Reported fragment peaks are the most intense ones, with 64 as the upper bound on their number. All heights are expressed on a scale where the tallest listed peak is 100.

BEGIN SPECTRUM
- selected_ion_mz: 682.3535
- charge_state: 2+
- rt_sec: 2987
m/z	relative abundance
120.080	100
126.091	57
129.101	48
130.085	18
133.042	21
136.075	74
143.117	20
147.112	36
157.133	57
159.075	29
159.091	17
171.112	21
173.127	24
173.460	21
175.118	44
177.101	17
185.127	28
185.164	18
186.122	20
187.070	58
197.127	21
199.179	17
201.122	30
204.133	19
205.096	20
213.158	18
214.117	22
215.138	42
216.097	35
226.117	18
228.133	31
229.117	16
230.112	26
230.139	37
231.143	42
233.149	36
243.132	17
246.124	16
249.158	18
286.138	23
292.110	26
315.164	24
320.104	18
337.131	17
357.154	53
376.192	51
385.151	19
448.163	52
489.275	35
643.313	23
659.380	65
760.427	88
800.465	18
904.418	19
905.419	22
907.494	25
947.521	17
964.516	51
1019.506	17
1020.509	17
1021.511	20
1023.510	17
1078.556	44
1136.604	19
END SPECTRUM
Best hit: GEVNGFTGLLGSGR
Assignment confidence: 0.99
Modifications: none; Calculated mass: 1362.6892 Da; Mass error: +2.4 ppm; Neutral mass: 1362.692 Da
Peak annotations: 175.118: y1; 376.192: y4; 489.275: y5; 659.380: y7; 760.427: y8; 907.494: y9; 964.516: y10; 1078.556: y11; 187.070: b2; 286.138: b3; 159.075: a2; 315.164: int(LGSG); 120.080: imm. F

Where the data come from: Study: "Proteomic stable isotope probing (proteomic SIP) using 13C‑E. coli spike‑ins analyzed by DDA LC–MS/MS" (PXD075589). Proteins were cut into peptides with trypsin. Acquisition details: instrument Orbitrap Fusion, fragmentation HCD.